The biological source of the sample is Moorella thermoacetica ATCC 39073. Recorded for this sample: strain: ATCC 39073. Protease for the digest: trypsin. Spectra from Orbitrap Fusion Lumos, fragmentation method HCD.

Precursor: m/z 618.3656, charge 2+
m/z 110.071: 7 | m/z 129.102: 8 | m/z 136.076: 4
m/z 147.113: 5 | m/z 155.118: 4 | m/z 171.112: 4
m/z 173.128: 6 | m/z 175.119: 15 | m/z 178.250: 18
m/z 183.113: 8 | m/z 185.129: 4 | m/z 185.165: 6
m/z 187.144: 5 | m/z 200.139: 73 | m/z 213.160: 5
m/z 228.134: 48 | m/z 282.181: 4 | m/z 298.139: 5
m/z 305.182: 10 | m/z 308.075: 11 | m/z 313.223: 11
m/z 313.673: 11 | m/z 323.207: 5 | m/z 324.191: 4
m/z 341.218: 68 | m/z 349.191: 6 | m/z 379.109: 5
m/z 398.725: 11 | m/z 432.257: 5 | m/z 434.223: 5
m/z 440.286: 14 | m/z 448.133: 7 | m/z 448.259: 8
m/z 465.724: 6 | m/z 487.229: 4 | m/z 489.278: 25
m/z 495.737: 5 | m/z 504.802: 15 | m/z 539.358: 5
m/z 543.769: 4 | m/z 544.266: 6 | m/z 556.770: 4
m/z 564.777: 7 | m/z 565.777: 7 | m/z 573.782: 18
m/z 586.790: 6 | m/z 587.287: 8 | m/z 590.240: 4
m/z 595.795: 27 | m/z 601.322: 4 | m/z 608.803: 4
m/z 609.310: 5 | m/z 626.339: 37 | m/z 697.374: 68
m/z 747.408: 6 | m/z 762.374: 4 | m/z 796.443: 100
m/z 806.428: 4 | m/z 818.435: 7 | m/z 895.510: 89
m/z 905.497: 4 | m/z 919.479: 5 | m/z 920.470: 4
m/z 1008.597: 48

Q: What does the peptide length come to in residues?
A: 12 residues in total.

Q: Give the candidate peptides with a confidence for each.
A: NLLVVAHGGSLR
Confidence in the match: 0.99

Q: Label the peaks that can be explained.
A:
796.443: y8
895.510: y9
200.139: a2
341.218: b3
697.374: y7
228.134: b2
1008.597: y10
626.339: y6
489.278: y5
175.119: y1
504.802: y10 2+
440.286: b4
313.223: a3
398.725: y8 2+
313.673: y6 2+
448.259: y9 2+
110.071: imm(H)
185.165: internal-LV-CO
349.191: y7 2+
213.160: internal-LV
609.310: y6-NH3
539.358: b5
323.207: b3-H2O
432.257: y4
324.191: b3-NH3
171.112: internal-VA

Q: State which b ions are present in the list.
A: b2, b3, b4 and b5.

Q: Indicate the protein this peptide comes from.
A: Alpha-ribazole phosphatase (Moth_1105, Q2RJH0), residues 146 to 157 (other genes whose proteins hold it: 1).

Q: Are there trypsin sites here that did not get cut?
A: No.

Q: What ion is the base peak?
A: You are looking at y8 at m/z 796.443, which corresponds to the last 8 residues (VAHGGSLR), charge 1+.